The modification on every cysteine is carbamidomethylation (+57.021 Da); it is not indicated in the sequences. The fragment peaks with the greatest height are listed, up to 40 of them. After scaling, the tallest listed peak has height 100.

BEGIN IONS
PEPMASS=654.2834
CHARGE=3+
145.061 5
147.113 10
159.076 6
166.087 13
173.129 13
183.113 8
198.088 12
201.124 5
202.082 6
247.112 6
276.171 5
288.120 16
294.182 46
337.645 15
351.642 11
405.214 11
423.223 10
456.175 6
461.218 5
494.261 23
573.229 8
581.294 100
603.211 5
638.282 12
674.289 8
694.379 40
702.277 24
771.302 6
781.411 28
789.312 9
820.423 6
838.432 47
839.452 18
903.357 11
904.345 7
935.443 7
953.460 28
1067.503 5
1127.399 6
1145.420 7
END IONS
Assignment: [Acetyl]-VM[Oxidation]NM[Oxidation]EESNNGSLSAEFK (secure, 99%)
Theoretical neutral mass: 1959.8190 Da | Bonds covered: 8 of 16 | Observed mass: 1959.828 Da | Stretches of unproven order: V1-N9
Annotated peaks: 145.061: GS internal, 147.113: y1, 159.076: SA internal, 173.129: SL-CO internal, 183.113: SL-H2O internal, 201.124: SL internal, 202.082: SN internal, 276.171: y2-H2O, 288.120: SAE internal, 294.182: y2, 405.214: y3-H2O, 423.223: y3, 494.261: y4, 581.294: y5, 694.379: y6, 781.411: y7, 820.423: y8-H2O, 838.432: y8, 935.443: y9-NH3

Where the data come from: The sample was sourced from Homo sapiens. Instrument | Q Exactive.